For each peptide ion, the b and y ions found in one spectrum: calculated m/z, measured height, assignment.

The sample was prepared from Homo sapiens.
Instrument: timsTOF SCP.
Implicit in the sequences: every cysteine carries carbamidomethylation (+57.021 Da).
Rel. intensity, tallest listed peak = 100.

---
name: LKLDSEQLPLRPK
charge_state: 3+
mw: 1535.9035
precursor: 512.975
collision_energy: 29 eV
mzs: [305.705,343.690,362.247,400.267,407.719,470.297,513.351,534.314,557.329,591.828,610.404,648.370,686.372,712.417,723.488,814.430,851.546,927.515,1067.621,1182.648]
intensities: [22,43,19,12,18,11,17,16,12,18,100,15,23,8,13,11,1,12,11,5]
ion: ["y5²⁺","b6²⁺","y6²⁺","y3","b7²⁺","b4","y4","y9²⁺","b5","y10²⁺","y5","y11²⁺","b6","y12²⁺","y6","b7","y7","b8","y9","y10"]

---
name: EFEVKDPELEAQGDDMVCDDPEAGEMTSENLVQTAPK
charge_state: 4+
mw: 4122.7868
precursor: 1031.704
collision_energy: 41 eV
mzs: [244.166,277.118,315.203,406.161,416.250,500.277,543.793,544.269,544.309,594.317,608.790,633.324,643.377,644.309,659.837,736.849,748.351,756.461,788.388,851.876,870.504,917.396,966.930,974.447,999.547,1046.946,1086.579,1087.531,1161.973,1187.627,1216.573,1269.046,1287.610,1318.667,1403.571,1684.674]
intensities: [46,50,34,21,51,85,84,46,84,77,85,32,67,100,77,82,39,12,85,84,49,45,45,31,26,83,34,40,49,39,41,30,37,19,55,31]
ion: ["y2","b2","y3","b3","y4","y9²⁺","y10²⁺","b9²⁺","y5","y11²⁺","b10²⁺","b5","y6","b11²⁺","y12²⁺","b13²⁺","b6","y7","y15²⁺","b15²⁺","y8","b16²⁺","b17²⁺","b8","y9","b18²⁺","y10","b9","b20²⁺","y11","b10","y23²⁺","b11","y12","b25²⁺","b30²⁺"]

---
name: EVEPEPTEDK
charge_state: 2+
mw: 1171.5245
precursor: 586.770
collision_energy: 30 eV
mzs: [229.118,358.161,391.182,492.230,589.283,718.325,782.357,815.378,944.421,1026.426,1043.489]
intensities: [37,29,45,39,100,29,10,57,26,42,33]
ion: ["b2","b3","y3","y4","y5","y6","b7","y7","y8","b9","y9"]

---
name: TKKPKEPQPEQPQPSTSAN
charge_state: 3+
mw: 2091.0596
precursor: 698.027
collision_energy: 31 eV
mzs: [291.130,358.245,392.178,469.277,479.210,576.262,582.325,583.393,646.354,694.880,712.435,758.910,801.374,850.952,901.476,929.432,931.966,937.547,944.992,980.510,1155.528]
intensities: [76,34,48,85,61,78,48,43,71,100,80,98,43,69,62,25,67,37,45,82,17]
ion: ["y3","b3","y4","b8²⁺","y5","y6","b10²⁺","b5","b11²⁺","b12²⁺","b6","b13²⁺","y8","b15²⁺","b16²⁺","y9","y17²⁺","b8","b17²⁺","b18²⁺","y11"]